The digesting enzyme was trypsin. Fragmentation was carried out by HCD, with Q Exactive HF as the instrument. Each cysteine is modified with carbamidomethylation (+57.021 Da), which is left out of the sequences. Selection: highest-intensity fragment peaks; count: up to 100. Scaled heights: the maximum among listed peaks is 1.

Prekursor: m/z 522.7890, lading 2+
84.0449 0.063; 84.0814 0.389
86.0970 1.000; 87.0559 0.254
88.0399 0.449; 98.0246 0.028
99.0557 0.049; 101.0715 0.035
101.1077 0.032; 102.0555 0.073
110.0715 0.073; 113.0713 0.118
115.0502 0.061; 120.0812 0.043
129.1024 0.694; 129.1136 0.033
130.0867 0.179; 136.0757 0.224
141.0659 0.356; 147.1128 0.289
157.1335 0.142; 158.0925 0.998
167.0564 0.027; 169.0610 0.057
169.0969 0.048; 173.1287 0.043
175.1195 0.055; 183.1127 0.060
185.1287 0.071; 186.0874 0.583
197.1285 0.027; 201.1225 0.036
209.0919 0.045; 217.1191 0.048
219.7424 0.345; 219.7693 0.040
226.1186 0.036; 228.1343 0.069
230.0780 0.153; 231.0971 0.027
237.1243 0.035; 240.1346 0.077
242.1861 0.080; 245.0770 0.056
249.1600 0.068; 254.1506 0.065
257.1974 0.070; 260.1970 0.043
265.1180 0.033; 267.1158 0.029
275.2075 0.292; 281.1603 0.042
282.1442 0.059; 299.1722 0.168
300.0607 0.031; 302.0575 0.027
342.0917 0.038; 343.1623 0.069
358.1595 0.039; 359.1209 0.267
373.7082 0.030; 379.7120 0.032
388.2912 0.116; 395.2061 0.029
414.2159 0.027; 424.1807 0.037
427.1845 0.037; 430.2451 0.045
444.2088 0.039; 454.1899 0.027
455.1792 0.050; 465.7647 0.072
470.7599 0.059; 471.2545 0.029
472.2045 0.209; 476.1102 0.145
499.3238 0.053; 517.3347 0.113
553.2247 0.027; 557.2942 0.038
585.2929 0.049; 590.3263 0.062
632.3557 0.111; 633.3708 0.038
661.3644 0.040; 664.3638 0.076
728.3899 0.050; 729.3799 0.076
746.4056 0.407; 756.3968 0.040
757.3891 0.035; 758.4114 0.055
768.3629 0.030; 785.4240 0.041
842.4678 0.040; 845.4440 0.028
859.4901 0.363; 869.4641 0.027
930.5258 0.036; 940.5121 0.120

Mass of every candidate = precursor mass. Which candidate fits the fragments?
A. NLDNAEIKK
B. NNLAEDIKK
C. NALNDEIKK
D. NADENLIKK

NALNDEIKK, candidate C. Ion types: b and y; matched: 8 for A, 6 for B, 13 for C and 8 for D.

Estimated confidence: 0.99
Explained peaks:
84.04 Imm-E-H2O
84.08 Imm-K-NH3
86.10 Imm-L/I
87.06 a1
88.04 Imm-D
101.11 Imm-K
102.06 Imm-E
129.10 y1-H2O
130.09 y1-NH3
147.11 y1
157.13 AL-CO internal
158.09 a2
169.06 b2-NH3
185.13 AL internal
186.09 b2
228.13 LN internal
230.08 ND internal
242.19 IK internal
245.08 DE internal
257.20 y2-H2O
275.21 y2
281.16 b3-H2O
282.14 b3-NH3
299.17 b3
343.16 LND internal
358.16 DEI internal
359.12 NDE internal
373.71 y6++
388.29 y3
395.21 b4-H2O
430.25 y7++
465.76 y8++
472.20 LNDE internal
499.32 y4-H2O
517.33 y4
632.36 y5
728.39 y6-H2O
729.38 y6-NH3
746.41 y6
842.47 y7-NH3
859.49 y7
930.53 y8